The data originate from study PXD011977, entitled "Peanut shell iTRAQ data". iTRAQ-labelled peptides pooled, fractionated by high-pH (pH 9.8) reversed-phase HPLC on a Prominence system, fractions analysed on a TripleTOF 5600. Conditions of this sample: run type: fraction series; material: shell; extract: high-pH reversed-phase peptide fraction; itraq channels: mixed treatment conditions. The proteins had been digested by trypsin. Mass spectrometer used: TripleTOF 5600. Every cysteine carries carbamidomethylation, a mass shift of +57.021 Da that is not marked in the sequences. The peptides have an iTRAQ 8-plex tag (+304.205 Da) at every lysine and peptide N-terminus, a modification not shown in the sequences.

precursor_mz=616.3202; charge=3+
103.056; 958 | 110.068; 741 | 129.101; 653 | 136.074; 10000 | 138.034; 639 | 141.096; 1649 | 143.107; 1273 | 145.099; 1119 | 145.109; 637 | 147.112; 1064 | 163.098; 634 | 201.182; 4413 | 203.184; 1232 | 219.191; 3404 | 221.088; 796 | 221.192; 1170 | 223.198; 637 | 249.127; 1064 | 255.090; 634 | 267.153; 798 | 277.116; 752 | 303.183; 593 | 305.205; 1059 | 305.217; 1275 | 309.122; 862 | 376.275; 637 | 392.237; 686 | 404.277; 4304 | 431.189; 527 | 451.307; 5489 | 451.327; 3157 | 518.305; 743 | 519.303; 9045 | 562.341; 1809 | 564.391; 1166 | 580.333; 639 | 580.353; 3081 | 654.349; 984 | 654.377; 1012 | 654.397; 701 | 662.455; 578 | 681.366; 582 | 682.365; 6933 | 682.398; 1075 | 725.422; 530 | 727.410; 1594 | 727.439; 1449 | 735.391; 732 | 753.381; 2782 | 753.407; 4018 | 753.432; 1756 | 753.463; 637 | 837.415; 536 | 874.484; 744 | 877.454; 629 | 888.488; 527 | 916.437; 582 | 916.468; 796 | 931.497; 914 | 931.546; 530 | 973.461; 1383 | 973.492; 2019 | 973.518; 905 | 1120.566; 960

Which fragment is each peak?
y1 +K (451.33), y2 +E (580.35), y3 +F (727.44), y4 +F (874.48), b1 +V (404.28), b2 +D (519.30), b3 +Y (682.37), b4 +A (753.41), b5 +Y (916.47), b6 +G (973.49), b7 +F (1120.57), y2-H2O (562.34), b4-H2O (735.39), a3 (654.38), int FE (277.12), Imm-Y (136.07)

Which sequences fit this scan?
VDYAYGFFEK
Assignment confidence: almost certain